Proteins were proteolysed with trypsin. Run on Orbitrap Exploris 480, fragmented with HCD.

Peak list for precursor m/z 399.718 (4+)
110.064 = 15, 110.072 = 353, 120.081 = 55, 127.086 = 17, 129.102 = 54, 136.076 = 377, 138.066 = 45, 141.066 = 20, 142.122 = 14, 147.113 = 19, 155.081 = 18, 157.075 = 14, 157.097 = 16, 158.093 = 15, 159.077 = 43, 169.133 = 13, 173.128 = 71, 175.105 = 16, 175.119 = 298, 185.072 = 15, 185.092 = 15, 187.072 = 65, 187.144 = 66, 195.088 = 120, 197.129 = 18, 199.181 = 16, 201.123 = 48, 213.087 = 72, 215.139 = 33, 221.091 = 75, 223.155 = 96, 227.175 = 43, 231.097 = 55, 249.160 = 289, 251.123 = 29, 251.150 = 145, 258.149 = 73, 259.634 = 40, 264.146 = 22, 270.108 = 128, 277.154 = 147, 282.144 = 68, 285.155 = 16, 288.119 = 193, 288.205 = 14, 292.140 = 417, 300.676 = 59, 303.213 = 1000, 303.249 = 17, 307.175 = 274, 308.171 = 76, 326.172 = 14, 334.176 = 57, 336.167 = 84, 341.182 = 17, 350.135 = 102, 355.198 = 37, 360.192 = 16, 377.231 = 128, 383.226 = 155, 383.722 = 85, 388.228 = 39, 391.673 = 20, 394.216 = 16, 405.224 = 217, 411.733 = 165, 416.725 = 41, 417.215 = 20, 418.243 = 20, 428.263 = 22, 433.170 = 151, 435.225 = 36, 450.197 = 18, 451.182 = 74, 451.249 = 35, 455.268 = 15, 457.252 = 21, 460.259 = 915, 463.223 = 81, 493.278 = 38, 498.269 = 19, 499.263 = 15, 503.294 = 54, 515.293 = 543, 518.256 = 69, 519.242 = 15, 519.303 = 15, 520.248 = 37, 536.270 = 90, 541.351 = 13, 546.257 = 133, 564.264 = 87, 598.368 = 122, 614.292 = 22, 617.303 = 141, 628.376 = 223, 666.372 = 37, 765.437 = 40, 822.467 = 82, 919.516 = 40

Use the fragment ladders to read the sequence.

Since the precursor at m/z 399.718 has charge 4+, its neutral mass is 1594.843 Da.

Beginning at water plus a proton (19.018), read the y ions from the C-terminus:
y1 175.119: +156.101 = R
y2 303.213: +128.094 = K
y3 418.243: +115.030 = D
y4 515.293: +97.050 = P
y5 628.376: +113.083 = L/I
y6 765.437: +137.061 = H
y7 822.467: +57.030 = G
y8 919.516: +97.049 = P
Step from the final y ion to the whole peptide (MH+): 676.33 = an unread stretch

b ladder as read from the N-terminus, with a proton (1.007) as the base:
b2 277.154: +276.147 = maybe L/I + Y; order not shown
b3 334.176: +57.022 = G
b4 463.223: +129.047 = E
b5 564.264: +101.041 = T

The complement of y 919.516 lies 113.08 from b 564.264: L/I

Reading, N- to C-terminus: <gap 276.147>GETLPGHLPDKR (unresolved stretches are given as masses). Each L may be isoleucine.

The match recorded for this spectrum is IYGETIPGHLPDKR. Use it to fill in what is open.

The gap of 276.147 is IY, calculated 276.147.
Calculated mass 1594.847 Da; observed 1594.843 Da.

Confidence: 99%
Annotation:
175.119 y1
303.213 y2
418.243 y3
515.293 y4
258.149 y4^2+
628.376 y5
765.437 y6
383.226 y6^2+
822.467 y7
411.733 y7^2+
919.516 y8
460.259 y8^2+
307.175 y8^3+
277.154 b2
334.176 b3
463.223 b4
564.264 b5
158.093 y1-NH3
498.269 y4-NH3
451.249 y8-H2O^2+
546.257 b5-H2O
249.160 a2
435.225 a4
536.270 a5
127.086 int. PG-CO
155.081 int. PG
159.077 int. GE-CO
185.092 int. PD-CO
187.072 int. GE
187.144 int. TI-CO
195.088 int. GH
197.129 int. TI-H2O
213.087 int. PD
215.139 int. TI
221.091 int. YG
223.155 int. HL-CO
231.097 int. ET
251.150 int. HL
270.108 int. GET-H2O
288.119 int. GET
292.140 int. PGH
308.171 int. GHL
326.172 int. LPD
341.182 int. PDK
350.135 int. YGE
405.224 int. IPGH
451.182 int. YGET
617.303 int. PGHLPD
110.072 imm H
136.076 imm Y